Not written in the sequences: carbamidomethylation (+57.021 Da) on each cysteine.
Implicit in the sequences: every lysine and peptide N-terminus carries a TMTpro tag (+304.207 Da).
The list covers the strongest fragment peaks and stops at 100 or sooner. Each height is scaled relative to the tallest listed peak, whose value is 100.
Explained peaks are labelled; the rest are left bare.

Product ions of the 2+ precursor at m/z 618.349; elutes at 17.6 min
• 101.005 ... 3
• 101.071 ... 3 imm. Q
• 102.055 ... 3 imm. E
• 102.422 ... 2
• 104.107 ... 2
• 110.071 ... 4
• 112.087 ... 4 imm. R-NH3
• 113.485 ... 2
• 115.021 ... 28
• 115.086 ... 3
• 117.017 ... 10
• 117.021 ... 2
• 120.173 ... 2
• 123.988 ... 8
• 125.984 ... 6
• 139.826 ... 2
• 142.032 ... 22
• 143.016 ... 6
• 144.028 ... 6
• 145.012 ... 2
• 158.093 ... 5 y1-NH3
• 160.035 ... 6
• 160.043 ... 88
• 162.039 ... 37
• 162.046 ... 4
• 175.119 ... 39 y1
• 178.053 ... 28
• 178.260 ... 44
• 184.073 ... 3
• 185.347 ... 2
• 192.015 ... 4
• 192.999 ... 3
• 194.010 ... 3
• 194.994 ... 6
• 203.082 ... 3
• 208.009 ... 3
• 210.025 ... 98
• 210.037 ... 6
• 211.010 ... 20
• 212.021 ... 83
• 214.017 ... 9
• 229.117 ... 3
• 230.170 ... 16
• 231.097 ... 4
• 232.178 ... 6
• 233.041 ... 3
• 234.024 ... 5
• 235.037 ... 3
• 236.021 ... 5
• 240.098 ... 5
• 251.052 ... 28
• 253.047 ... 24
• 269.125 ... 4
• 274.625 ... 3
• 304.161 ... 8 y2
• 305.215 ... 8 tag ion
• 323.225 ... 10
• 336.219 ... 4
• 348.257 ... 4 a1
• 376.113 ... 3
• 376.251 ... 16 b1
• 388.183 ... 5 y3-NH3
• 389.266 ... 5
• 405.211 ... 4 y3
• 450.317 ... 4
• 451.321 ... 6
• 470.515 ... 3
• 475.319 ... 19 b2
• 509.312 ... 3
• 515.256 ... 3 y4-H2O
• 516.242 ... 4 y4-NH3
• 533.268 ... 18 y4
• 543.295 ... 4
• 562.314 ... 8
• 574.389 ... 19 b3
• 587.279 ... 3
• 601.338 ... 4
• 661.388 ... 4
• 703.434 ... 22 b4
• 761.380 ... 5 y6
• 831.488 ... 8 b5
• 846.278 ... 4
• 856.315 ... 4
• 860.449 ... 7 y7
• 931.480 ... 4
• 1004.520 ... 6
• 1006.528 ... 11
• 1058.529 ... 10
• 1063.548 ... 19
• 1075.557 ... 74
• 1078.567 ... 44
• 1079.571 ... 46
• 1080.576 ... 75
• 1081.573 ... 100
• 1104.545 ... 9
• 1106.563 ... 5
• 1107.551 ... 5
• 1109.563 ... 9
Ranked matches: {"AVVEQTER": 0.90}
Modifications: only the fixed ones
Explained intensity: 15%
Bond coverage: 7 of 7
Measured neutral mass: 1234.683 Da
Stretches of unproven order: none

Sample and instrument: Sample from Mus musculus. Experimental condition: material: heart. Peptides were generated by digestion with trypsin. Spectra from Orbitrap Fusion Lumos, fragmentation method HCD.